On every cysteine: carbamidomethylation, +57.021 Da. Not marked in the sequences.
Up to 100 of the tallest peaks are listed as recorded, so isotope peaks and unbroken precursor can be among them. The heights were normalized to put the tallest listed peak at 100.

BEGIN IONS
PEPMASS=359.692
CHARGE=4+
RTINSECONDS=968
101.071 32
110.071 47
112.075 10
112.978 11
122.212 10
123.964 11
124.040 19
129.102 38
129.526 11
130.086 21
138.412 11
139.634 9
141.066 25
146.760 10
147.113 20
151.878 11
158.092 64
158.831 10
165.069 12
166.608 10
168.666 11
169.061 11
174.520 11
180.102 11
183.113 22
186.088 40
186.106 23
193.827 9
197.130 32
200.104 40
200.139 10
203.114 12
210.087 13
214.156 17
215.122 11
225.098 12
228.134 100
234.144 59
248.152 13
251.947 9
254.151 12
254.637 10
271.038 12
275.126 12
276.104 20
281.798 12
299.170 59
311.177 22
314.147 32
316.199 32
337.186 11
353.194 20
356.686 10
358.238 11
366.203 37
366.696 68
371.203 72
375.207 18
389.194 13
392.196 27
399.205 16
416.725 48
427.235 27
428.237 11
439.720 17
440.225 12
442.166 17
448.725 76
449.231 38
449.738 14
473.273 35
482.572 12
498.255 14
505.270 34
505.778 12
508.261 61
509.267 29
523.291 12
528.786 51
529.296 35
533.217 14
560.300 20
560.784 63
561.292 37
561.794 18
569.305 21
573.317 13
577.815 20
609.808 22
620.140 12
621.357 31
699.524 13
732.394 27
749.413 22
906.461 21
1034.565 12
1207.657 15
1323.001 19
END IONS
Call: INAQIM[Oxidation]QLHHSK
Match confidence: 0.99
PTMs: oxidation on M6 | Chemical formula: C61H102N20O18S | Theoretical neutral mass: 1434.7402 Da | Explained intensity: 61% | Cleavages seen: 10 of 11 | Protein: Superoxide dismutase [Mn], mitochondrial (SOD2, P04179) | Position in protein: 42-53 | Organism: Homo sapiens | Precursor neutral mass: 1434.739 Da | Residues whose order the peaks leave open: I1-N2
Explained peaks:
101.071 → Imm-Q
110.071 → Imm-H
129.102 → y1-18
130.086 → y1-17
147.113 → y1
158.092 → internal NA-28
186.088 → internal NA
186.106 → y3^2
200.104 → internal AQ
200.139 → a2
225.098 → internal HS
228.134 → b2
234.144 → y2
254.637 → y4^2
275.126 → internal HH
276.104 → internal M[Oxidation]Q
299.170 → b3
311.177 → y5^2
314.147 → internal NAQ
337.186 → y8^3
353.194 → y3-18
366.203 → y6-18^2
366.696 → y6-17^2
371.203 → y3
375.207 → y6^2
416.725 → y7-64^2
427.235 → b4
428.237 → b4 iso1
439.720 → y7-18^2
440.225 → y7-18^2 iso1
448.725 → y7^2
449.231 → y7^2 iso1
505.270 → y8^2
508.261 → y4
509.267 → y4 iso1
523.291 → b5-17
560.300 → y9-18^2
560.784 → y9-17^2
569.305 → y9^2
621.357 → y5
732.394 → y6-17
749.413 → y6

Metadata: The sample was obtained from Homo sapiens. Peptides were fragmented with HCD.